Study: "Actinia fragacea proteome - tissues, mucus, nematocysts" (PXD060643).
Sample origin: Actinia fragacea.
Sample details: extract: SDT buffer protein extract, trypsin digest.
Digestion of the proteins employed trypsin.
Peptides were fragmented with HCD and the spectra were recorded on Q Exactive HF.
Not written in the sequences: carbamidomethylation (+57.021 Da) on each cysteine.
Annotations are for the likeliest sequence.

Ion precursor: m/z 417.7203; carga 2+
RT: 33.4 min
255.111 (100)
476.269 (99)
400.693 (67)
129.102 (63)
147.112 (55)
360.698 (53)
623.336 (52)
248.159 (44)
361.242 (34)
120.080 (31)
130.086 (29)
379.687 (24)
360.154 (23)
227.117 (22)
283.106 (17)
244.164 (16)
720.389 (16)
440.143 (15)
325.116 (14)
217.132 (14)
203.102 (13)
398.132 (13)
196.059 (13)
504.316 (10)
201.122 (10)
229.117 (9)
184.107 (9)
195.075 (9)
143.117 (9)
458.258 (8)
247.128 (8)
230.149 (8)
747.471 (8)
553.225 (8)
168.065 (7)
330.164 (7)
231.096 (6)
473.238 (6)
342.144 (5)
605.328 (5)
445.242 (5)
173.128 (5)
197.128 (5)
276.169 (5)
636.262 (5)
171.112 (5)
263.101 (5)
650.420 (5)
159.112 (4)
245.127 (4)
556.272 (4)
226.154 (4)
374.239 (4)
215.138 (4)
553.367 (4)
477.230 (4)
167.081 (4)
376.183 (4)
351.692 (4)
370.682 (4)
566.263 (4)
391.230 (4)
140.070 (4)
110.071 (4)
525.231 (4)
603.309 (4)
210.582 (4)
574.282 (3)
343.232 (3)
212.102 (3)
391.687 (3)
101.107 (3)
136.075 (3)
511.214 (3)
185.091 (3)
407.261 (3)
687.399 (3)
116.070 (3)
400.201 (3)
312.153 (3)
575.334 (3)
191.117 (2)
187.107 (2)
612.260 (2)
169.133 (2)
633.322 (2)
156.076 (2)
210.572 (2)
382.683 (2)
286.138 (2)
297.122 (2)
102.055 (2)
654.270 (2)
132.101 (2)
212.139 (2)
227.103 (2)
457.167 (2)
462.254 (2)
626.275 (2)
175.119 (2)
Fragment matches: 476.269 is y4; 129.102 is y1-H2O; 147.112 is y1; 360.698 is y6(2+); 623.336 is y5; 248.159 is y2; 361.242 is y3; 120.080 is imm. F; 130.086 is y1-NH3; 360.154 is int. PFD; 720.389 is y6; 217.132 is int. PF-CO; 201.122 is int. DL-CO; 229.117 is int. DL; 184.107 is a2; 195.075 is b2-NH3; 458.258 is y4-H2O; 230.149 is y2-H2O; 330.164 is int. DLT; 473.238 is int. PFDL; 342.144 is b3-NH3; 605.328 is y5-H2O; 197.128 is int. LT-H2O; 263.101 is int. FD; 245.127 is int. PF; 215.138 is int. LT; 477.230 is int. FDLT; 376.183 is int. FDL; 351.692 is y6-H2O(2+); 574.282 is int. PFDLT; 343.232 is y3-H2O; 212.102 is b2; 101.107 is imm. K; 312.153 is int. DLT-H2O; 457.167 is b4-NH3
Sequences that fit:
  NPFDLTK (secure, 99%)
Modifications: none; Molecular formula: C38H59N9O12; Theoretical neutral mass: 833.4283 Da; Matched intensity: 55%; Cleavages seen: 6 of 6; Observed mass: 833.426 Da